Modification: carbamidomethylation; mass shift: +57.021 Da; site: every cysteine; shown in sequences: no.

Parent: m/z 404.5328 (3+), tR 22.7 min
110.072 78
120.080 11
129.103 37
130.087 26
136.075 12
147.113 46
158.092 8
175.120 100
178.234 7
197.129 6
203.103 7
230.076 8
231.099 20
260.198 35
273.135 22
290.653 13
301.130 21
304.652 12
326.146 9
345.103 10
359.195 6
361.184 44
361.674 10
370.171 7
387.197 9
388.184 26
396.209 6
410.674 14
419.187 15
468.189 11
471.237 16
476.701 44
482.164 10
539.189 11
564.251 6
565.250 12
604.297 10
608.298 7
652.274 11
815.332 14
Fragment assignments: 147.11 -> y1 +K | 260.20 -> y2 +I | 604.30 -> y5 +NDD | 301.13 -> b2 +HY | 471.24 -> b4 +LG | 608.30 -> b5 +H | 304.65 -> b5++ | 361.67 -> b6++ +N | 419.19 -> b7++ +D | 476.70 -> b8++ +D | 129.10 -> y1-H2O | 130.09 -> y1-NH3 | 396.21 -> b3-H2O | 410.67 -> b7-NH3++ | 468.19 -> b8-NH3++ | 273.14 -> a2 | 230.08 -> int ND | 345.10 -> int NDD | 482.16 -> int HNDD | 110.07 -> imm. H | 136.08 -> imm. Y
Rank 1: HYLGHNDDIK (confidence 99%)
Molecular formula: C53H78N16O17; Calculated mass: 1210.5731 Da; Error: +2.9 ppm; Intensity explained: 58%; Protein match: Echinoderm microtubule-associated protein-like 2 (Eml2, Q7TNG5); Neutral mass: 1210.577 Da

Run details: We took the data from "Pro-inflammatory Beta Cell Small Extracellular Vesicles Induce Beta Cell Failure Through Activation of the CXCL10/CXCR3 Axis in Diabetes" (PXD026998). Sample organism: Mus musculus. Sample conditions: strain: MIN6; material: small extracellular vesicles from beta cells. Digestion enzyme: trypsin. Mass spectrometer: Orbitrap Fusion Lumos. Fragmentation method: HCD.